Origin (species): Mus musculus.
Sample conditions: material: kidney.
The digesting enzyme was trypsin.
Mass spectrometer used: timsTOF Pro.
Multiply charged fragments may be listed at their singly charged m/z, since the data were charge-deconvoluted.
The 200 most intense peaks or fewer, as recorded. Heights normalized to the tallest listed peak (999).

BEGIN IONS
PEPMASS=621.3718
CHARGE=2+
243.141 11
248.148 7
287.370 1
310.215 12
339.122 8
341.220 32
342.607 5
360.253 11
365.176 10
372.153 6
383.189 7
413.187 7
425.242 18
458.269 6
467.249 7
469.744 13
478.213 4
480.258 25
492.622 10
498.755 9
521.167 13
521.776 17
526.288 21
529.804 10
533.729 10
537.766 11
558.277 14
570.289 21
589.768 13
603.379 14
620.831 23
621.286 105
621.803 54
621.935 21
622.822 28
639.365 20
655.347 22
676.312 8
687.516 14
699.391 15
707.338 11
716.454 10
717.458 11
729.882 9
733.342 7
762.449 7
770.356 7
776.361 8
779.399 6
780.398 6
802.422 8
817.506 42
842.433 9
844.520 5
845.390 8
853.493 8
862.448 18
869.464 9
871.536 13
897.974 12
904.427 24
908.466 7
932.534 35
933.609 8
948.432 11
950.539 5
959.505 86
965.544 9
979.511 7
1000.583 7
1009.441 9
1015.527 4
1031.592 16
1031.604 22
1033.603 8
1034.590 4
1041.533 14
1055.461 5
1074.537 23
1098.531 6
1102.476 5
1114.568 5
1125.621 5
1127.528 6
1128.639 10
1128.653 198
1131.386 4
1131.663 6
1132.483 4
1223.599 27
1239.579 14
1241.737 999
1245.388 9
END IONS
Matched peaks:
m/z 603.38: y4
m/z 716.45: y5 +L
m/z 817.51: y6 +T
m/z 932.53: y7 +D
m/z 1031.60: y8 +V
m/z 1128.65: y9 +P
m/z 310.22: b3 +IPV
m/z 425.24: b4 +D
m/z 526.29: b5 +T
m/z 639.37: b6 +L
m/z 1241.74: precursor
Candidate peptides:
- IPVDTLEK(+86.04)LK - 0.70
- IPVDTLEKLK(+86.04) - 0.15
The doubt is over which residue is modified.
Protein match: Complex I assembly factor ACAD9, mitochondrial (Acad9, Q8JZN5)
Position in protein: 97-106